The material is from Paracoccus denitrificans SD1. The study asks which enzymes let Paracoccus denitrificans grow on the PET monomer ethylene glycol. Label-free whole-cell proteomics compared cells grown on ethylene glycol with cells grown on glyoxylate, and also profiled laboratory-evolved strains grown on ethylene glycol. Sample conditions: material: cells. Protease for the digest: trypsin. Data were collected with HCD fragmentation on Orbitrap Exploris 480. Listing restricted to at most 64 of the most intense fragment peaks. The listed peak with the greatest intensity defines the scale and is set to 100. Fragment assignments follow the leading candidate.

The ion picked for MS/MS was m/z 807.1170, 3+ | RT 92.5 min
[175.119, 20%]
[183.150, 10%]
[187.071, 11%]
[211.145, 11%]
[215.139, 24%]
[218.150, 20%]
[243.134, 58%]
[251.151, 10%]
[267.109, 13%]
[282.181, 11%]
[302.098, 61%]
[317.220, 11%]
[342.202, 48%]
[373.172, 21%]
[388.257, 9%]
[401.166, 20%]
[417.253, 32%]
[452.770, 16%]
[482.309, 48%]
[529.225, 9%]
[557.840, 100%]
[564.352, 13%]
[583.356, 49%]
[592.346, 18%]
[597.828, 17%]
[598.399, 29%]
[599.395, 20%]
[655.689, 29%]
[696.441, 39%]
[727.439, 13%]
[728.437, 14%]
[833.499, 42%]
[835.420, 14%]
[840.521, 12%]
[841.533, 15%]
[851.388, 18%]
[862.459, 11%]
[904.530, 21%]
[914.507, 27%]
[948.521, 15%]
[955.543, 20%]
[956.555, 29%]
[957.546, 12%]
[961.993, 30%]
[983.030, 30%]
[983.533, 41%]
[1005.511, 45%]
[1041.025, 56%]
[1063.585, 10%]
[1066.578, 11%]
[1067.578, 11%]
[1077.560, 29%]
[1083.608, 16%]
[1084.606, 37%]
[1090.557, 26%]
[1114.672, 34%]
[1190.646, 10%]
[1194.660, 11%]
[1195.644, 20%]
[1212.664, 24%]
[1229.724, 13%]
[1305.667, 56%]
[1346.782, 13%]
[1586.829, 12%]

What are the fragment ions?
175.119  y1
183.150  PL-CO internal
187.071  DA internal
211.145  PL internal
215.139  a2
243.134  b2
251.151  IH internal
282.181  PLA internal
342.202  b3
417.253  y7²⁺
452.770  y8²⁺
482.309  y4
557.840  y10²⁺
564.352  a5
583.356  y5
592.346  b5
696.441  y6
833.499  y7
862.459  b16²⁺
904.530  y8
914.507  y17²⁺
948.521  b9
983.030  y18²⁺
983.533  y18²⁺ isotope
1066.578  b20²⁺
1077.560  b10
1114.672  y10
1190.646  b11
1212.664  y11-NH3
1305.667  b12
1586.829  b15

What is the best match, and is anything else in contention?
1. LEVIHGDALEIDPLAHLTPPIR, 0.99

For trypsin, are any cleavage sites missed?
Zero missed sites.